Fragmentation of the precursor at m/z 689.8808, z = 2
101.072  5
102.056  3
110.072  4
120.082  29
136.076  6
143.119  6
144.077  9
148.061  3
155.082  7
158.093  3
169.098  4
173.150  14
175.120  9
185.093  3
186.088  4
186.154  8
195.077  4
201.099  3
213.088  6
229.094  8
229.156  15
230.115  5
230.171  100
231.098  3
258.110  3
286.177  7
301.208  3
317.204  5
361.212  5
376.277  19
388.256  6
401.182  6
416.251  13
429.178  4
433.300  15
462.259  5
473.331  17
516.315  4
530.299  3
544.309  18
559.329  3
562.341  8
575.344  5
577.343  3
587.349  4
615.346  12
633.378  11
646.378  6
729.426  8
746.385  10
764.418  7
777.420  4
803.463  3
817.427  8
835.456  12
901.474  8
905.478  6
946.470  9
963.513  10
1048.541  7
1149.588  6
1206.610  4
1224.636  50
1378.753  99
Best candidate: (tmt)-WQAMAEGK(tmt)
Certainty: 99%
Modified residues: a TMT 6/10/11-plex tag on the N-terminus and a TMT 6/10/11-plex tag on K8
Molecular formula: C56[13C]8H101N13[15N]2O16S
Error: -0.7 ppm
Bond coverage: 7 of 7
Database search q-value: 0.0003
Protein match: Poly(3-hydroxyalkanoate) polymerase subunit PhaC (phaC, P23608)
Protein positions: 83-90
Peptide ends: one end was not made by the enzyme
Residues whose order the peaks leave open: none
Matched peaks: 376.277 -> y1, 433.300 -> y2, 562.341 -> y3, 633.378 -> y4, 764.418 -> y5, 835.456 -> y6, 963.513 -> y7, 416.251 -> b1, 544.309 -> b2, 615.346 -> b3, 746.385 -> b4, 817.427 -> b5, 946.470 -> b6, 388.256 -> a1, 516.315 -> a2, 587.349 -> a3, 1378.753 -> precursor, 258.110 -> internal AEG, 101.072 -> immonium Q, 102.056 -> immonium E, 230.171 -> cleaved tag

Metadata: The sample was sourced from Cupriavidus necator H16. Conditions of this sample: strain: H16; material: cells. Proteolytic enzyme: trypsin. MS instrument: Q Exactive. Peaks come from MaxQuant's processed lists, in which most multiply charged fragments are given as 1+.